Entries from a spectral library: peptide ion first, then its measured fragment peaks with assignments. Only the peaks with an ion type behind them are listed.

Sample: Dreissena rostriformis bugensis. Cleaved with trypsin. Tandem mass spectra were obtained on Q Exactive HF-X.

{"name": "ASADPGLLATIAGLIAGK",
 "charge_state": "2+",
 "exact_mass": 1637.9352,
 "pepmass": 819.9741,
 "mz_values": [129.102,131.081,141.066,147.113,155.082,159.076,186.124,204.135,212.103,230.114,242.151,268.166,270.108,274.103,275.171,345.140,355.234,381.250,383.191,388.256,452.286,481.204,499.216,501.339,553.333,558.360,612.297,629.399,638.901,647.907,648.410,725.375,742.481,843.527,896.557,914.567,1027.650,1140.726,1197.755,1294.807],
 "intensity_values": [10,19,9,11,37,54,8,25,42,7,9,92,17,28,44,40,13,32,9,32,35,11,10,8,9,39,41,55,8,32,32,18,33,65,7,100,90,16,23,51],
 "label": ["y(1)-H2O","a(2)","b(2)-H2O","y(1)","internal PG","b(2)","y(2)-H2O","y(2)","b(3)-H2O","b(3)","internal IAG","internal PGL","internal DPG","internal SAD","y(3)","b(4)","internal GLLA","internal PGLL","internal DPGL","y(4)","internal PGLLA","b(6)-H2O","b(6)","y(5)","internal PGLLAT","y(6)","b(7)","y(7)","y(14)-H2O^2","y(14)^2","y(14)^2 M+1","b(8)","y(8)","y(9)","y(10)-H2O","y(10)","y(11)","y(12)","y(13)","y(14)"]}
Confidence: very high

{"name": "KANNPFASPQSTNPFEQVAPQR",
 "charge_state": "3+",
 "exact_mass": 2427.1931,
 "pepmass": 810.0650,
 "mz_values": [175.119,400.232,471.270,570.332,698.391,743.376,792.384,827.438,830.416,974.500,1006.459,1053.540,1055.521,1071.557,1124.561,1185.601],
 "intensity_values": [80,92,75,28,36,33,64,49,85,28,31,94,29,100,49,29],
 "label": ["y(1)","y(3)","y(4)","y(5)","y(6)","b(7)","b(15)-H2O^2","y(7)","b(8)","y(8)","b(19)-NH3^2","y(9)-H2O","b(10)","y(9)","b(11)-H2O","y(10)"]}
Confidence: high